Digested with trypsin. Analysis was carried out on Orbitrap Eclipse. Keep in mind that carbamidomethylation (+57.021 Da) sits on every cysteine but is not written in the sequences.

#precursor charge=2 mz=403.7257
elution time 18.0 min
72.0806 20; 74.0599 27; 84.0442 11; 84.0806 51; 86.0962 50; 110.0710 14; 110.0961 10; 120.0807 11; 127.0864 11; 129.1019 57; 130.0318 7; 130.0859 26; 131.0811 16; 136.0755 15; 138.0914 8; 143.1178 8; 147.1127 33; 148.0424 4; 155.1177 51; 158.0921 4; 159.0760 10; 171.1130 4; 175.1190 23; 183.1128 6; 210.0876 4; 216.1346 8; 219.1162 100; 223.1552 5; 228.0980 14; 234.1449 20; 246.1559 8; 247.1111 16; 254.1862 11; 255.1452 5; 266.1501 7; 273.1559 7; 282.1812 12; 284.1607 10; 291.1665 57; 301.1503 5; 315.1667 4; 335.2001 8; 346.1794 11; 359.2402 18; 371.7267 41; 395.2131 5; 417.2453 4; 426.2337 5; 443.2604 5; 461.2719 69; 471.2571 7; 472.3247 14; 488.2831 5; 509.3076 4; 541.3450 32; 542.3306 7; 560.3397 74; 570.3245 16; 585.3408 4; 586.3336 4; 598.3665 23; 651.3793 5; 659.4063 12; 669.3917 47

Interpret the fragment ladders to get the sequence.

At charge 2+, a precursor m/z of 403.7257 gives a neutral mass of 805.437 Da.

Here is the y series, read from the C-terminus and starting from water plus a proton (19.018):
y1 147.1127: +128.0949 = K
y2 234.1449: +87.0322 = S
y3 291.1665: +57.0216 = G
y5 461.2719: +170.1054 = a gap (could be A + V, or G + L/I, in either order)
y6 560.3397: +99.0678 = V
y7 659.4063: +99.0666 = V
Interval from the last y ion to the full peptide (MH+): 147.04 = M(+15.99)

b series | from N-terminus | start H+ (1.007):
b2 247.1111: +246.1038 = a gap (could be M(+15.99) + V, in either order)
b3 346.1794: +99.0683 = V

Combined: M(+15.99)VV(170.1054 Da)GSK. These steps give only the mass of each gap.

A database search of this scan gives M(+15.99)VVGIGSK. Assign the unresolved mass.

Gap 170.1054 -> GI (170.106)
Its calculated mass is 805.437 Da, and the precursor gives 805.437.

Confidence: 99%
Assigned peaks:
147.1127,y1
234.1449,y2
291.1665,y3
461.2719,y5
560.3397,y6
659.4063,y7
247.1111,b2
346.1794,b3
129.1019,y1-H2O
130.0859,y1-NH3
216.1346,y2-H2O
273.1559,y3-H2O
443.2604,y5-H2O
542.3306,y6-H2O
183.1128,b2-CH4SO
282.1812,b3-CH4SO
509.3076,b6-CH4SO
219.1162,a2
371.7267,p-CH4SO^2+
395.2131,p-NH3^2+
143.1178,GI-CO internal
171.1130,GI internal
315.1667,GIGS internal
72.0806,imm V
84.0806,imm K-NH3
86.0962,imm L/I